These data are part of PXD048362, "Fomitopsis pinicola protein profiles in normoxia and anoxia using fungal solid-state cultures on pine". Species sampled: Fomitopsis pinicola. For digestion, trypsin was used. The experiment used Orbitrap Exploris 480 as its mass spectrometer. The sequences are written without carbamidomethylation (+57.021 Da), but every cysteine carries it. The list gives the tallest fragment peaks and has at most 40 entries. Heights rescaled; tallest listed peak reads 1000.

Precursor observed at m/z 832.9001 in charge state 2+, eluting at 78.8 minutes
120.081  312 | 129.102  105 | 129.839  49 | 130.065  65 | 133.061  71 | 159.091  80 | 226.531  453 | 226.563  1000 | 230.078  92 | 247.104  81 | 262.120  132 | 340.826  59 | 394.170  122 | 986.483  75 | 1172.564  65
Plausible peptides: {"IKTDEGNLDWVFNN": "90%"}
Formula: C74H109N19O25; Monoisotopic mass: 1663.7842 Da; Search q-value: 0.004; Peptide ends: one end was not made by the enzyme
Interpreted peaks: y_1 at 133.061; y_2 at 247.104; y_3 at 394.170; b_9 at 986.483; b_10 at 1172.564; y_2-NH3 at 230.078; immonium F at 120.081; immonium W at 159.091